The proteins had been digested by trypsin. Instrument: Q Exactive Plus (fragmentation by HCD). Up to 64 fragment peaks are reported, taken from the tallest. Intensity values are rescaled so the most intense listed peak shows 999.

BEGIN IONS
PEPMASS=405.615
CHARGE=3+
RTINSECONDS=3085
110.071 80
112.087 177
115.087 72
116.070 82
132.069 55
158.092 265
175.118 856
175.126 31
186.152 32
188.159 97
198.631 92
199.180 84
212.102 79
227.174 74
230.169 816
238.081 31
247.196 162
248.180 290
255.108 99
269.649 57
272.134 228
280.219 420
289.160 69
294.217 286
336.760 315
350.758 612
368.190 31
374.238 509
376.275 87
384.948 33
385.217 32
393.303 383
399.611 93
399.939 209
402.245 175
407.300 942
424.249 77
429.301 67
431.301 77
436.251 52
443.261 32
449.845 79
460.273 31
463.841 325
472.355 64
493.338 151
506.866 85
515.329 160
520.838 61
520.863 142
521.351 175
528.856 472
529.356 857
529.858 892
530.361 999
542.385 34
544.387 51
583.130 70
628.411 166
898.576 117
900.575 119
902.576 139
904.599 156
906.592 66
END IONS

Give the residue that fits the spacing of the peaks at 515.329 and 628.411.
Measured gap 113.082 versus residue mass 113.084: a match to leucine or isoleucine (L/I).

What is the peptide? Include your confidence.
[TMT6plex]-K[TMT6plex]ILGAVR, 85%

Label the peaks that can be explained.
ion	m/z
imm(R-NH3)	112.09
y1-NH3	158.09
y1	175.12
whole tag	230.17
b1 2+	294.22
b2 2+	350.76
y4-NH3	385.22
prec-H2O 3+	399.61
prec-NH3 3+	399.94
y4	402.25
b3 2+	407.30
y5	515.33
b6 2+	520.86
y6	628.41

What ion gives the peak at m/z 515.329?
m/z 515.329 is assigned as y5, that is, the last 5 residues (LGAVR), charge 1+.

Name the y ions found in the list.
y1, y4, y5 and y6.